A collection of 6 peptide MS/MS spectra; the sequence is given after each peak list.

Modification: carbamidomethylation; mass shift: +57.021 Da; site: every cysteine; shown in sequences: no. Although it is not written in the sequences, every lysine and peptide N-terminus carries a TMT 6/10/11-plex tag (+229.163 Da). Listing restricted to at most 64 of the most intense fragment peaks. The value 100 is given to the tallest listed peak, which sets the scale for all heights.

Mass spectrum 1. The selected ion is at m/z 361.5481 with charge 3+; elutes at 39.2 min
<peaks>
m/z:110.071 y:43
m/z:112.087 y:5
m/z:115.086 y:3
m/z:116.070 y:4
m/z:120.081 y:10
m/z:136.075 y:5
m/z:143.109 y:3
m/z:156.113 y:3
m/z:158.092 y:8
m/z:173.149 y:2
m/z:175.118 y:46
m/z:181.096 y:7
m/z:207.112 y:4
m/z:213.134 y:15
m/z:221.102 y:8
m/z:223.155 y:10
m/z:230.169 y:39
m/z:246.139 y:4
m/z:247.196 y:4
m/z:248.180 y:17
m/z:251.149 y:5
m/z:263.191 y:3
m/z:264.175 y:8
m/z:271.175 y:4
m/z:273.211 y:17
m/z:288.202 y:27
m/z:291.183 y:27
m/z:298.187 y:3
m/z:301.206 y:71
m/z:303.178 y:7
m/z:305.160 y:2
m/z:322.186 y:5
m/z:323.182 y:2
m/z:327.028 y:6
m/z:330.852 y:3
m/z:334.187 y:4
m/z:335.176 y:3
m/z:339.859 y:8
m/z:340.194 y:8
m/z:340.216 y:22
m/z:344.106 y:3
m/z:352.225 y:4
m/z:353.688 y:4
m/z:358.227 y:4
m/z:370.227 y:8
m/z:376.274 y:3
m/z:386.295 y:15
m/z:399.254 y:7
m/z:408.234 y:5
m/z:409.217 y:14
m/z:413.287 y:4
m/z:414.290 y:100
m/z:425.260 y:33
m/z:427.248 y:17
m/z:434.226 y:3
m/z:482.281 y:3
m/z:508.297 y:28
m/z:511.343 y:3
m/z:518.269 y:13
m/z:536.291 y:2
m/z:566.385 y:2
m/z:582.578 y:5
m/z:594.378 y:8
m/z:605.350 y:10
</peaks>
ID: ALPM(ox)HIR 0.99
Marked peaks:
175.118 → y1
288.202 → y2
425.260 → y3
213.134 → y3^2
335.176 → y5^2
301.206 → b1
414.290 → b2
511.343 → b3
158.092 → y1-NH3
271.175 → y2-NH3
408.234 → y3-NH3
508.297 → y4-CH4SO
605.350 → y5-CH4SO
303.178 → y5-CH4SO^2
594.378 → b4-CH4SO
273.211 → a1
386.295 → a2
340.216 → parent-CH4SO^3
223.155 → HI-CO internal
251.149 → HI internal
110.071 → H immonium
112.087 → R-NH3 immonium
230.169 → tag ion

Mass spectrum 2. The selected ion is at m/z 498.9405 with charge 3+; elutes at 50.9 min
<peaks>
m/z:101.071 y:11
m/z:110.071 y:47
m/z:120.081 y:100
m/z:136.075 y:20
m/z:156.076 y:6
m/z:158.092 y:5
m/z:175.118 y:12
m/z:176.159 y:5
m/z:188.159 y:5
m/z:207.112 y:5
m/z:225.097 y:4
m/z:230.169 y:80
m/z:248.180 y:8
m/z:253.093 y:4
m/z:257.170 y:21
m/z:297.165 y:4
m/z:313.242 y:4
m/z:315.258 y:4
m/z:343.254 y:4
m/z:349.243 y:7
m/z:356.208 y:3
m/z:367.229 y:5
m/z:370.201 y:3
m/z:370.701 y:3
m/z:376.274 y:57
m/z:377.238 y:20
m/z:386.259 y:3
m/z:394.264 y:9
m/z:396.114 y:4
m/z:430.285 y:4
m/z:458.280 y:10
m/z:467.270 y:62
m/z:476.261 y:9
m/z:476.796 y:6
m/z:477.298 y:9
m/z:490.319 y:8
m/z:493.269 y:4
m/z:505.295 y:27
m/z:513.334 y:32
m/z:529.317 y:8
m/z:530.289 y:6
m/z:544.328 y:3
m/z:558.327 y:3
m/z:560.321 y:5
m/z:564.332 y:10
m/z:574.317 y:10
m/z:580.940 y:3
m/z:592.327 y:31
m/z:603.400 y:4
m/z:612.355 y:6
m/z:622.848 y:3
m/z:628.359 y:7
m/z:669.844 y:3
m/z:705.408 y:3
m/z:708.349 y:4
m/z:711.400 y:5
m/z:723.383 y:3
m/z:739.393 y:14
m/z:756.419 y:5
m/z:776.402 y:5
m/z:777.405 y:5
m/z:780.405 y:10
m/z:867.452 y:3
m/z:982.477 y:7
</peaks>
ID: FQSFQDHK 0.99
Marked peaks:
376.274 → y1
513.334 → y2
257.170 → y2^2
628.359 → y3
756.419 → y4
377.238 → b1
505.295 → b2
592.327 → b3
739.393 → b4
867.452 → b5
982.477 → b6
370.201 → y4-NH3^2
574.317 → b3-H2O
349.243 → a1
477.298 → a2
564.332 → a3
711.400 → a4
493.269 → parent-NH3^3
225.097 → DH-CO internal
253.093 → DH internal
101.071 → Q immonium
110.071 → H immonium
120.081 → F immonium
230.169 → tag ion

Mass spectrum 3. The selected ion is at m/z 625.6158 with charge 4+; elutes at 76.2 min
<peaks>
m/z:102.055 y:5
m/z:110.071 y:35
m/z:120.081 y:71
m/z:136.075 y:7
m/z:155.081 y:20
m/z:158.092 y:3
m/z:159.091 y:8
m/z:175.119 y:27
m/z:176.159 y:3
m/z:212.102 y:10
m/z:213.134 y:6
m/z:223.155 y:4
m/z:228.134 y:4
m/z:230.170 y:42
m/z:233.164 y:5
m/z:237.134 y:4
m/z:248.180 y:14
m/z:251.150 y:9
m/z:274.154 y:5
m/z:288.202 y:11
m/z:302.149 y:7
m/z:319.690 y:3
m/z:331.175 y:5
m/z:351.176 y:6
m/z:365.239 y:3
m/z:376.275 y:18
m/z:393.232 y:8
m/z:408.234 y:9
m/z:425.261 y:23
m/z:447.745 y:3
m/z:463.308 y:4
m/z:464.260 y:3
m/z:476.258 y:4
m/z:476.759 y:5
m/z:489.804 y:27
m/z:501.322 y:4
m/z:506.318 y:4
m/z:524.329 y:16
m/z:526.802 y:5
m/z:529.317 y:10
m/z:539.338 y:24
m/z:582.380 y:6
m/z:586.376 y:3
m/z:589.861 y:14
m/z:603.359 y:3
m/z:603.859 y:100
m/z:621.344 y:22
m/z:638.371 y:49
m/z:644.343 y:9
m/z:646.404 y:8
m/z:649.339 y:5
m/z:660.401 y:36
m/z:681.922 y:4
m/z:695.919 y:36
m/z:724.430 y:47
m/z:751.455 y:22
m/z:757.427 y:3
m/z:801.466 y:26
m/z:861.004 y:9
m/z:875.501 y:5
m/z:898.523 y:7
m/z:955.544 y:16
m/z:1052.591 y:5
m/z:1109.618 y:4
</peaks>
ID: YIDKVEIAGPGFINVHLR 0.99
Marked peaks:
175.119 → y1
288.202 → y2
425.261 → y3
213.134 → y3^2
524.329 → y4
638.371 → y5
319.690 → y5^2
751.455 → y6
898.523 → y7
955.544 → y8
1052.591 → y9
526.802 → y9^2
1109.618 → y10
393.232 → b1
506.318 → b2
621.344 → b3
489.804 → b4^2
539.338 → b5^2
603.859 → b6^2
660.401 → b7^2
695.919 → b8^2
724.430 → b9^2
801.466 → b11^2
158.092 → y1-NH3
408.234 → y3-NH3
365.239 → a1
155.081 → GP internal
212.102 → GPG internal
223.155 → HL-CO internal
228.134 → IN internal
237.134 → VH internal
251.150 → HL internal
302.149 → PGF internal
351.176 → NVH internal
464.260 → INVH internal
586.376 → IDK internal
102.055 → E immonium
110.071 → H immonium
120.081 → F immonium
136.075 → Y immonium
230.170 → tag ion

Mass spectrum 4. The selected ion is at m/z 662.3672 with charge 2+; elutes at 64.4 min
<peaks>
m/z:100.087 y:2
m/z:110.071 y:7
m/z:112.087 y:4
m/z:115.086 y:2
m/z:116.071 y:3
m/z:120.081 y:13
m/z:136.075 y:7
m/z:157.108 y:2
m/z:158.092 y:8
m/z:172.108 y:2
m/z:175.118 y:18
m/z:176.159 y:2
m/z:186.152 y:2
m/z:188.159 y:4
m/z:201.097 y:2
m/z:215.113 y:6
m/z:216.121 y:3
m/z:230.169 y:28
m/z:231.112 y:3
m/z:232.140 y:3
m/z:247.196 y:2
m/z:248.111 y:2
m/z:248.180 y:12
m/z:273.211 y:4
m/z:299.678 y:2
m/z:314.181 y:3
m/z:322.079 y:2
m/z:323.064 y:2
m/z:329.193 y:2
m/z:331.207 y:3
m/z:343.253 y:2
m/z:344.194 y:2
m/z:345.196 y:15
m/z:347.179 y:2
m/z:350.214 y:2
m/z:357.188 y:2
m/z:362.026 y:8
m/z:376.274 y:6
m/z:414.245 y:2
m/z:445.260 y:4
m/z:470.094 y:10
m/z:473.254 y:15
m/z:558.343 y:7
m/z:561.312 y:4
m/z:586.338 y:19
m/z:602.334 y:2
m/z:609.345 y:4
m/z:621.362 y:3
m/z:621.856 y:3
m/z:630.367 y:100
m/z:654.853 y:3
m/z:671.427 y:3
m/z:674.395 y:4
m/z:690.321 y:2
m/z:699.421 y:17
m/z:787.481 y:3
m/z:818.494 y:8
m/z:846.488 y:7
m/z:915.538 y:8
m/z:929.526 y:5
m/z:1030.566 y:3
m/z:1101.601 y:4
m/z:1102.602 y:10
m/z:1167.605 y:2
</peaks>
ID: DQIIFM(ox)VGR 0.99
Marked peaks:
175.118 → y1
232.140 → y2
331.207 → y3
345.196 → b1
473.254 → b2
586.338 → b3
699.421 → b4
846.488 → b5
157.108 → y1-H2O
158.092 → y1-NH3
215.113 → y2-NH3
314.181 → y3-NH3
414.245 → y4-CH4SO
231.112 → y4-NH3^2
561.312 → y5-CH4SO
674.395 → y6-CH4SO
787.481 → y7-CH4SO
915.538 → y8-CH4SO
929.526 → b6-CH4SO
445.260 → a2
558.343 → a3
671.427 → a4
818.494 → a5
630.367 → parent-CH4SO^2
112.087 → R-NH3 immonium
120.081 → F immonium
230.169 → tag ion

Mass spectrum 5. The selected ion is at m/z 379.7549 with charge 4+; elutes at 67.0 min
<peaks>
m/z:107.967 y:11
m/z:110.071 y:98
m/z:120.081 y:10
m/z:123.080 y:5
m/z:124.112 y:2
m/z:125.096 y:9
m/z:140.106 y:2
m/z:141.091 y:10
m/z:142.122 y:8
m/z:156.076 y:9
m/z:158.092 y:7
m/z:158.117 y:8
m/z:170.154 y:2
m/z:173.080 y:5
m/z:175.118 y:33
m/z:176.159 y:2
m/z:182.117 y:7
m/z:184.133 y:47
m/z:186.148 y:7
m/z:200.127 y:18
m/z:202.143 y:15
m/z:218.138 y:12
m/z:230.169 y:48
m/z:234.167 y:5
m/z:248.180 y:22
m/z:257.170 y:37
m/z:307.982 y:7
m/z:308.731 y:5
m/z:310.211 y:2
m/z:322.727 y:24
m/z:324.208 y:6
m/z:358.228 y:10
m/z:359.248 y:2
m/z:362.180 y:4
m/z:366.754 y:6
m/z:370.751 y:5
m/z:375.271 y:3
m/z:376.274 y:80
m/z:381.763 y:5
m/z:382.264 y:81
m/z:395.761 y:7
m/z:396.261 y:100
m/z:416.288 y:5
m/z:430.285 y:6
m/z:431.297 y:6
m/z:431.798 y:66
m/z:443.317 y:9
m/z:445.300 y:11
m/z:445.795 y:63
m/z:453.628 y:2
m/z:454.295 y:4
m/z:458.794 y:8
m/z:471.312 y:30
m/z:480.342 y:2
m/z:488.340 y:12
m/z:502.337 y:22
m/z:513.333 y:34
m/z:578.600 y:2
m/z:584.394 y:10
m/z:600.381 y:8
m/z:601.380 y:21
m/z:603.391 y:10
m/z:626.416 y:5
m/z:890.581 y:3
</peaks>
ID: KGFVLHK 0.99
Marked peaks:
376.274 → y1
513.333 → y2
257.170 → y2^2
626.416 → y3
322.727 → b2^2
396.261 → b3^2
890.581 → b4
445.795 → b4^2
502.337 → b5^2
359.248 → y1-NH3
110.071 → H immonium
120.081 → F immonium
230.169 → tag ion

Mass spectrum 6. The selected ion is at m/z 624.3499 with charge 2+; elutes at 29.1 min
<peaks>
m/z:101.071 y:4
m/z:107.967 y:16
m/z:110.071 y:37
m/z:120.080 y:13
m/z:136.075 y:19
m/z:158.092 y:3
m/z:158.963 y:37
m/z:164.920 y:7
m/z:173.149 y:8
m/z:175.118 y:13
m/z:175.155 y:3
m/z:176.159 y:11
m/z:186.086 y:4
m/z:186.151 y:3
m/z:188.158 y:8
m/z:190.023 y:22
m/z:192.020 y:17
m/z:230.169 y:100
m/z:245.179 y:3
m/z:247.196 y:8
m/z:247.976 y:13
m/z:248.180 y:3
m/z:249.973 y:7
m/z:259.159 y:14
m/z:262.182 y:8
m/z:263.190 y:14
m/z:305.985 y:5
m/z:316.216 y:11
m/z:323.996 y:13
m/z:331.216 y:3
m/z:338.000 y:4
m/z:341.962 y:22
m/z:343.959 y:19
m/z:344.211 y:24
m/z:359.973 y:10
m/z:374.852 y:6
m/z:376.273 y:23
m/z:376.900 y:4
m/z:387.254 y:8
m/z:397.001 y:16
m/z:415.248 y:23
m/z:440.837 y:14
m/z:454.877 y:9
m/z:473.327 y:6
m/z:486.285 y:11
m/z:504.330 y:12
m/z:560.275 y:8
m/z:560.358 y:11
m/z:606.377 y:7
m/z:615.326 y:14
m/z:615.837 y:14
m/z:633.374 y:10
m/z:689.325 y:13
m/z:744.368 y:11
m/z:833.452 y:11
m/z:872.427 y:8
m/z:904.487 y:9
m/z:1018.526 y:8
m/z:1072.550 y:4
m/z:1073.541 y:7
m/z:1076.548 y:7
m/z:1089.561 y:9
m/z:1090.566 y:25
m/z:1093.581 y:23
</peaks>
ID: NAAEEQK 0.99
Marked peaks:
376.273 → y1
504.330 → y2
633.374 → y3
833.452 → y5
904.487 → y6
344.211 → b1
415.248 → b2
486.285 → b3
615.326 → b4
744.368 → b5
872.427 → b6
316.216 → a1
387.254 → a2
615.837 → parent-NH3^2
101.071 → Q immonium
230.169 → tag ion

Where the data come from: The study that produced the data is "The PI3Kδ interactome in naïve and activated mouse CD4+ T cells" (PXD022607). The specimen is from Mus musculus. Recorded for this sample: material: CD4+ T cell blasts; extract: streptavidin affinity purification; mixed: p110δ-AviTag vs control pull-down, unstimulated vs TCR-stimulated. Protease for the digest: trypsin. Peptides were fragmented with HCD and the spectra were recorded on Q Exactive Plus.